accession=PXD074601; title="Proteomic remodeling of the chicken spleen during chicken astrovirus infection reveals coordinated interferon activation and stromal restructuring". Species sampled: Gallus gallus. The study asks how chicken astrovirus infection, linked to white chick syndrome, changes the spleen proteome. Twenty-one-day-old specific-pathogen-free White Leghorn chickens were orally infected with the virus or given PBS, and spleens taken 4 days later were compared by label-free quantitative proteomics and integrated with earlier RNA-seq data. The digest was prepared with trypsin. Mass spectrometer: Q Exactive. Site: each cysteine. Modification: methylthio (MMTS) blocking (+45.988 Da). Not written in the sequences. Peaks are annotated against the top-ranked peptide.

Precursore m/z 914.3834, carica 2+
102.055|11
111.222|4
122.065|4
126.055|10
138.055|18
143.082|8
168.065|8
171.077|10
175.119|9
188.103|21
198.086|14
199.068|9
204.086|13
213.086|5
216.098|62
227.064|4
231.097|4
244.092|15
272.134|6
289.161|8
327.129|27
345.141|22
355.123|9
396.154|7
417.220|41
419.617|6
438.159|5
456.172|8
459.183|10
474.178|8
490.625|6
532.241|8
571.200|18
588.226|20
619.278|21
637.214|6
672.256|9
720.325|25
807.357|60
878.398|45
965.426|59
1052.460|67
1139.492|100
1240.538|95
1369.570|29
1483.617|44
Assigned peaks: 175.119 (y1 +R) | 289.161 (y2 +N) | 417.220 (y3 +Q) | 532.241 (y4 +D) | 619.278 (y5 +S) | 720.325 (y6 +T) | 807.357 (y7 +S) | 878.398 (y8 +A) | 965.426 (y9 +S) | 1052.460 (y10 +S) | 1139.492 (y11 +S) | 1240.538 (y12 +T) | 1369.570 (y13 +E) | 1483.617 (y14 +N) | 216.098 (b2 +NT) | 345.141 (b3 +E) | 459.183 (b4 +N) | 588.226 (b5 +E) | 272.134 (y2-17) | 198.086 (b2-18) | 199.068 (b2-17) | 327.129 (b3-18) | 571.200 (b5-17) | 188.103 (a2) | 213.086 (TE-18 internal) | 231.097 (TE internal) | 244.092 (EN internal) | 102.055 (immonium E)
Leading candidate: NTENETSSSASTSDQNR
Certainty: confident
Alternative assignments: nothing close
Monoisotopic mass: 1826.7515 Da
Mass error: +0.4 ppm
Stretches of unproven order: N1-T2